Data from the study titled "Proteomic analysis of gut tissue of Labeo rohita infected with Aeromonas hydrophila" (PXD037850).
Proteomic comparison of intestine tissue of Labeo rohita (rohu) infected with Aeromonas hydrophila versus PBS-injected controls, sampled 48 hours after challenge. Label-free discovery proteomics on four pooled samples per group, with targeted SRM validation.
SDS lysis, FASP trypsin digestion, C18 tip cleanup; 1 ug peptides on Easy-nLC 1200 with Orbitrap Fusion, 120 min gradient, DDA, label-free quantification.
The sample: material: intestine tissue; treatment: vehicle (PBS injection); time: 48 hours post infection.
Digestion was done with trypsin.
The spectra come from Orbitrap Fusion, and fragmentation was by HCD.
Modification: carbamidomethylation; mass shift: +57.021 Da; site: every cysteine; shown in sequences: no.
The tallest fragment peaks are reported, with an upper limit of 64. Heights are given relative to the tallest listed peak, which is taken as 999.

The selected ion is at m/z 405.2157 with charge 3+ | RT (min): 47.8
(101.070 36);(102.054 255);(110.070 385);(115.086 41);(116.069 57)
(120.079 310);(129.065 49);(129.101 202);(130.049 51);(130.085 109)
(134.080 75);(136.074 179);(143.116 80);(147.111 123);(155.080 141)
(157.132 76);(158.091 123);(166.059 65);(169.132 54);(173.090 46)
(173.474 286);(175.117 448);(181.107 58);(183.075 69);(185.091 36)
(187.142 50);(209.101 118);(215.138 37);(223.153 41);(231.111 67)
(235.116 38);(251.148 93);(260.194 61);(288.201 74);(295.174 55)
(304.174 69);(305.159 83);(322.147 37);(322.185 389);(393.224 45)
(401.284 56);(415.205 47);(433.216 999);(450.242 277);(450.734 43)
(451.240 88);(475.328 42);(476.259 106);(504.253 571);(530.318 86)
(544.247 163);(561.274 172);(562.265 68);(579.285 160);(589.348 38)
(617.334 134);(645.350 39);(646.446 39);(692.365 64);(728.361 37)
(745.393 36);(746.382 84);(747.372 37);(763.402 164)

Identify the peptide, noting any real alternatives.
EAIHALEQFR
Assignment confidence: near certain
Runners-up: -

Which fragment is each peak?
175.117 -> y1, 322.185 -> y2, 450.242 -> y3, 579.285 -> y4, 692.365 -> y5, 763.402 -> y6, 450.734 -> y7²⁺, 158.091 -> y1-NH3, 304.174 -> y2-H2O, 305.159 -> y2-NH3, 561.274 -> y4-H2O, 745.393 -> y6-H2O, 183.075 -> b2-H2O, 433.216 -> b4-H2O, 504.253 -> b5-H2O, 617.334 -> b6-H2O, 746.382 -> b7-H2O, 102.054 -> a1, 173.090 -> a2, 181.107 -> int(HA-CO), 209.101 -> int(HA), 223.153 -> int(IH-CO), 251.148 -> int(IH), 393.224 -> int(AIHA), 101.070 -> immonium Q, 110.070 -> immonium H, 120.079 -> immonium F

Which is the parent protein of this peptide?
Twinfilin-1 (H4Q32_021726, A0ABQ8MRJ3), residues 220 to 229 (shared; other genes: 1).

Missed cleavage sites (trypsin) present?
The peptide contains none.

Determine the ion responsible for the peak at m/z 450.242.
m/z 450.242 is labelled y3, which refers to the last 3 residues (QFR), charge 1+.